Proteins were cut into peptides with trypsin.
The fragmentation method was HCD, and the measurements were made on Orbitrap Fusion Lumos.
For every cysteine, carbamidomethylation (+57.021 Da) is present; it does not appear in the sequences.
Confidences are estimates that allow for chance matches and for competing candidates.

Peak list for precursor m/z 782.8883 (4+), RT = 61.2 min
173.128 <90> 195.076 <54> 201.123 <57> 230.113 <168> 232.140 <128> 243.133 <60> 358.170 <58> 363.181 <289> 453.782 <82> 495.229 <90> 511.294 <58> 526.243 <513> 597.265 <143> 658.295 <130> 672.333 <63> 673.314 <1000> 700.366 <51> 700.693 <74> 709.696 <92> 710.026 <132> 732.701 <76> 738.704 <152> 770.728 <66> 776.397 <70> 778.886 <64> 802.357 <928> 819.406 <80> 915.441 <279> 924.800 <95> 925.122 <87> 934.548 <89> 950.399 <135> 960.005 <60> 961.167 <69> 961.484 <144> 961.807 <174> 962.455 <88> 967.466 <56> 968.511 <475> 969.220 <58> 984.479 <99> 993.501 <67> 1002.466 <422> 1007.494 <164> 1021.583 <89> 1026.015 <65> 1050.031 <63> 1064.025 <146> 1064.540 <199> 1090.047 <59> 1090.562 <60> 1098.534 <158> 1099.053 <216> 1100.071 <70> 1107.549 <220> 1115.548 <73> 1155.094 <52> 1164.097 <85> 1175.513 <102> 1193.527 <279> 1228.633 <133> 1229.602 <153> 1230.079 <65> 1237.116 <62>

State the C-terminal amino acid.
Arginine, i.e. R.

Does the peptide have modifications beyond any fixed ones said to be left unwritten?
None.

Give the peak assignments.
232.140 -> y2 +GR; 363.181 -> y3 +M; 526.243 -> y4 +Y; 673.314 -> y5 +F; 802.357 -> y6 +E; 915.441 -> y7 +L; 1002.466 -> y8 +S; 1115.548 -> y9 +L; 968.511 -> y15^2; 1026.015 -> y16^2 +D; 230.113 -> b2 +TQ; 358.170 -> b3 +Q; 495.229 -> b4 +H; 658.295 -> b5 +Y; 950.399 -> b7 +YE; 1193.527 -> b9 +KD; 597.265 -> b9^2; 1007.494 -> b15^2; 1064.025 -> b16^2 +L; 709.696 -> b16^3; 1107.549 -> b17^2 +S; 738.704 -> b17^3; 1164.097 -> b18^2 +L; 776.397 -> b18^3; 1228.633 -> b19^2 +E; 819.406 -> b19^3; 984.479 -> y8-H2O; 1098.534 -> y9-NH3; 960.005 -> y15-NH3^2; 1175.513 -> b9-H2O; 778.886 -> b12-H2O^2; 1099.053 -> b17-NH3^2; 1155.094 -> b18-H2O^2; 173.128 -> internal LS-CO; 201.123 -> internal LS; 243.133 -> internal LE; 710.026 -> b16^3 iso1

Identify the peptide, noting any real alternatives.
TQQHYYEKDPKRIYYLSLEFYMGR
Est. probability: 0.99

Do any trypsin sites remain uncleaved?
Count: 3. Location: after K8, K11 and R12.

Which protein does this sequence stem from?
Glycogen phosphorylase, muscle form (Pygm, Q9WUB3), residues 71 to 94 (shared; other genes: 1).